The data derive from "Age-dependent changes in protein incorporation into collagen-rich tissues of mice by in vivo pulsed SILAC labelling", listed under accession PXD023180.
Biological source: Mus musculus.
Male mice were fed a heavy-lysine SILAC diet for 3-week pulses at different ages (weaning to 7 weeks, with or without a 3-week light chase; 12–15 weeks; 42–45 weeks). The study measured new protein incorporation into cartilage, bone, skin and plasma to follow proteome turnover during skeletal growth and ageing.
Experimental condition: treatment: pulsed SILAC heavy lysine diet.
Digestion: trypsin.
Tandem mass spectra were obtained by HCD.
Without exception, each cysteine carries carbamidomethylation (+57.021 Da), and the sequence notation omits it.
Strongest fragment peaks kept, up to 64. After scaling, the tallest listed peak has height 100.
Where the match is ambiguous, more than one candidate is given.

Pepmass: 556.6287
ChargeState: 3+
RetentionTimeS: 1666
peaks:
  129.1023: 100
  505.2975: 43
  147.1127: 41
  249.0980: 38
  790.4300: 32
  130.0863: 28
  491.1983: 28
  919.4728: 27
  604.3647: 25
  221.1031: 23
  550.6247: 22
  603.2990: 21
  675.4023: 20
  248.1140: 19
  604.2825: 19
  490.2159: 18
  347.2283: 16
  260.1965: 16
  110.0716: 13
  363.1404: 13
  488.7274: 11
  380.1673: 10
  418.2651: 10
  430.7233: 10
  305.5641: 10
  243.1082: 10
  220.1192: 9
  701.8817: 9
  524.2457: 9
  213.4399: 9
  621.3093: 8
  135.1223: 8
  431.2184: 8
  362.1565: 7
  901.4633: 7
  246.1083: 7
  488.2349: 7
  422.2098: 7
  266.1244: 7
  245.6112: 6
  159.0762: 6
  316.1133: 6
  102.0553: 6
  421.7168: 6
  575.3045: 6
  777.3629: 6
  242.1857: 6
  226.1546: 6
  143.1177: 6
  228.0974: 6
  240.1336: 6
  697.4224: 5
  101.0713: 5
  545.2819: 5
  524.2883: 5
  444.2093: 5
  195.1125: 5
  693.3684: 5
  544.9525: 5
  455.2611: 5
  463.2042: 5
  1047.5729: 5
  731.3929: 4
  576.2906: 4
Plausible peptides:
- QHNQLKEDAVSASLK - 99%
Elemental formula: C70H118N22O25
Calculated mass: 1666.8638 Da
Matched intensity: 84%
Bonds covered: 12 of 14
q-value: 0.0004
Peptide ends: one end was not made by the enzyme
Order not fixed by the main ion series: Q1-H2, Q4-L5
Fragment assignments:
a1	101.0713
immonium E	102.0553
immonium H	110.0716
y1-H2O	129.1023
y1-NH3	130.0863
y1	147.1127
int(SA)	159.0762
int(SAS-H2O)	228.0974
y2-H2O	242.1857
int(NQ)	243.1082
b4-H2O^2+	245.6112
int(SAS)	246.1083
b2-H2O	248.1140
b2-NH3	249.0980
y2	260.1965
b2	266.1244
int(EDA)	316.1133
y3	347.2283
b3-H2O	362.1565
b3-NH3	363.1404
b3	380.1673
y4	418.2651
b7-H2O^2+	430.7233
b7-NH3^2+	431.2184
int(KEDA)	444.2093
b8-H2O^2+	488.2349
b8-NH3^2+	488.7274
b4-H2O	490.2159
b4-NH3	491.1983
y5	505.2975
b9-NH3^2+	524.2457
y10^2+	524.2883
precursor-H2O^3+	550.6247
b5-H2O	603.2990
b5-NH3	604.2825
y6	604.3647
b5	621.3093
y7	675.4023
y13-NH3^2+	693.3684
y13^2+	701.8817
b6-H2O	731.3929
y8	790.4300
y9-H2O	901.4633
y9	919.4728
y10	1047.5729